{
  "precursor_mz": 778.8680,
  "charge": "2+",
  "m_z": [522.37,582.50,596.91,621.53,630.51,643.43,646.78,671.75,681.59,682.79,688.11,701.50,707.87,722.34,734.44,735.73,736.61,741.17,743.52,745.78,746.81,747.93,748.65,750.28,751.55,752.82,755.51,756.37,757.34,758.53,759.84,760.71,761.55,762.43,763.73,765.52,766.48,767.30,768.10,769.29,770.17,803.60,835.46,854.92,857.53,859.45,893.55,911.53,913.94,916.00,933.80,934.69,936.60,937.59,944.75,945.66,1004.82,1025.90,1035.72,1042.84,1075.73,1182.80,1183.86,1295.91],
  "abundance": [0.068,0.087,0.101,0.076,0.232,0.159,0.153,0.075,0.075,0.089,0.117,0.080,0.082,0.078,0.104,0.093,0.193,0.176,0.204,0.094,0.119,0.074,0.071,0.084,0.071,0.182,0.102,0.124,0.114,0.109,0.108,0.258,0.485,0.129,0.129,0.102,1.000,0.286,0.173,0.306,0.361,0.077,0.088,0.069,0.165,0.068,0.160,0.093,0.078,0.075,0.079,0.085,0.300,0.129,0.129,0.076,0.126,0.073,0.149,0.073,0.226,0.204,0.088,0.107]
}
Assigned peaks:
- 736.61: y6
- 835.46: y7 +V
- 936.60: y8 +T
- 1035.72: y9 +V
- 1182.80: y10 +F
- 522.37: b4
- 621.53: b5 +V
- 803.60: b7-H2O
- 1295.91: y11 or b11
- 770.17: prec-H2O^2
- 937.59: y8+i
- 1183.86: y10+i
Plausible peptides:
#1 NM[+15.9949]IFVTVTDEESR [probable, 90%]
Modifications: oxidation on M2; Calculated monoisotopic mass: 1555.7188 Da; Precursor mass error: +1.7 ppm; Matched intensity: 19%; Precursor neutral mass: 1555.721 Da

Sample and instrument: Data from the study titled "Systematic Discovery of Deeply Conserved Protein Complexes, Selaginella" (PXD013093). organism=Selaginella moellendorffii. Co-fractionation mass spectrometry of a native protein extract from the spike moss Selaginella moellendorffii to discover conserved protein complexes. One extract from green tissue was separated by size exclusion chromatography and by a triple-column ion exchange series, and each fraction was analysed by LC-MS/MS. The sample: run type: fraction series; material: green tissue; extract: native protein extract, size exclusion chromatography; fraction: SEC fraction 26. Cleaved with trypsin. Mass spectrometer used: Orbitrap Fusion Lumos. Fragments were measured at unit resolution, so match them within 0.5 m/z.